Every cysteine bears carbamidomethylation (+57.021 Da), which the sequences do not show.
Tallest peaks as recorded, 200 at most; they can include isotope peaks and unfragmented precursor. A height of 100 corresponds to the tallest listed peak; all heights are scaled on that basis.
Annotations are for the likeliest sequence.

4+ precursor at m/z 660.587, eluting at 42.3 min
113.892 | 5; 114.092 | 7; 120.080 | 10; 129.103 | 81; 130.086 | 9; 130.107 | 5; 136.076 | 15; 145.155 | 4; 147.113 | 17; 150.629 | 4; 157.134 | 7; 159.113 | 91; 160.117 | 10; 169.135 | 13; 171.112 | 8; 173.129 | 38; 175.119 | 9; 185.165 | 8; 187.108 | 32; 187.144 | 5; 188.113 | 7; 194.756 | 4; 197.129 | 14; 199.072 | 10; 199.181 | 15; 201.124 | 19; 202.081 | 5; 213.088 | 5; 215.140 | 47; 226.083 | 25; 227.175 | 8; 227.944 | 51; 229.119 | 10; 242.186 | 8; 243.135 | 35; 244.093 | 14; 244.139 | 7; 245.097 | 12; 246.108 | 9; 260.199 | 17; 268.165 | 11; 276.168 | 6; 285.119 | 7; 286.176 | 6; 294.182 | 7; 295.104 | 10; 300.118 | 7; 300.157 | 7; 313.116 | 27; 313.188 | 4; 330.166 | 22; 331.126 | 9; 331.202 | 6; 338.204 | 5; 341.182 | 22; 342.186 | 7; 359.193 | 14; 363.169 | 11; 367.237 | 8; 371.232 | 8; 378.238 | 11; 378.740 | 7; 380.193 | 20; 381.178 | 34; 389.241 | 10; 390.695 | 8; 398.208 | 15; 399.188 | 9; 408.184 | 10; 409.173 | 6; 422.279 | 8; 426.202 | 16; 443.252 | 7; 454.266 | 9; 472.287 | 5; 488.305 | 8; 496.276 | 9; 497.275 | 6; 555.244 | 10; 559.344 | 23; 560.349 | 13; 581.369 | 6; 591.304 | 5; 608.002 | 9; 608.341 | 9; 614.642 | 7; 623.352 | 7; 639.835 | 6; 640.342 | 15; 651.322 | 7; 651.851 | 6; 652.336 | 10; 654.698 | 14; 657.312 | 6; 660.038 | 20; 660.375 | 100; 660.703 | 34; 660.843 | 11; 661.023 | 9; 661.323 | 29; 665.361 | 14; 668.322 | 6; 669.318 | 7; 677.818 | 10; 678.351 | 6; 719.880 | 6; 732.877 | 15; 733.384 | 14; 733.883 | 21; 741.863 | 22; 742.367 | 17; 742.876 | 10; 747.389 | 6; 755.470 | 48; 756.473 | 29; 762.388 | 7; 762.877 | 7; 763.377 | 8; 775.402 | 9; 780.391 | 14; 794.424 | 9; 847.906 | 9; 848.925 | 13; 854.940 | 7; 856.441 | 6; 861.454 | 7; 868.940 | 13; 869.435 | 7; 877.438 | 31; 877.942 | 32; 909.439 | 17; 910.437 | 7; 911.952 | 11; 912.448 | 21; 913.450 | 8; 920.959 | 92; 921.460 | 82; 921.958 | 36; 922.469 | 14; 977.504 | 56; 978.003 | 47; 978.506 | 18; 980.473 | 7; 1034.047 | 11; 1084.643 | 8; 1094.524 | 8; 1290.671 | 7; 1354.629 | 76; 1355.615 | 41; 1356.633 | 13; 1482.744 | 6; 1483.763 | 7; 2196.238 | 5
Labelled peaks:
ion	m/z
y1	147.113
y2	294.182
y3	422.279
y4^2	276.168
y5	665.361
y6	780.391
y6^2	390.695
y7	909.439
y8	980.473
y9	1094.524
y11	1354.629
y11^2	677.818
y12	1482.744
y12^2	741.863
y14^2	848.925
y15^2	877.438
y16^2	920.959
y17^2	977.504
y18^2	1034.047
b2	244.093
b3	331.126
y1-H2O	129.103
y1-NH3	130.086
y6-H2O	762.388
y15-NH3^2	868.940
y16-H2O^2	911.952
y16-NH3^2	912.448
b2-H2O	226.083
b3-H2O	313.116
b4-H2O	426.202
b5-H2O	555.244
b6-H2O	668.322
b6-NH3	669.318
internal-SGT	246.108
internal-SIE	330.166
internal-LSGT	359.193
internal-ILSG	371.232
internal-SIEI	443.252
Imm-F	120.080
Imm-Y	136.076
y1-H2O iso1	130.107
y12^2 iso1	742.367
y15-NH3^2 iso1	869.435
y15^2 iso1	877.942
y7 iso1	910.437
y16^2 iso1	921.460
y16^2 iso2	921.958
y17^2 iso1	978.003
y17^2 iso2	978.506
Rank 1: ENSIEILSGTIKPYNAEDNEKFK (99%)
PTMs: none | Matched intensity: 41% | Bond coverage: 18 of 22 | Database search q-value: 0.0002 | Residues the ladder does not order: E1-N2, I4-E5, T10-I11, P13-Y14
Probable second peptide in the scan: SVVLM[Oxidation]SHLGRPDGVPM[Oxidation]PDKYSLQPVAVELK/5 at m/z 659.75, with b2 187.108, y2 260.199, b3 286.176, y3 389.241, y5 559.344, y7 755.470

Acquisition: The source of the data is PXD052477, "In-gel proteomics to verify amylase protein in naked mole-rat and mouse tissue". The study's record names Mus musculus and Heterocephalus glaber. Sample conditions: extract: in-gel tryptic digest. Proteins were subjected to digestion with trypsin. Run on Orbitrap Exploris 480, fragmented with HCD.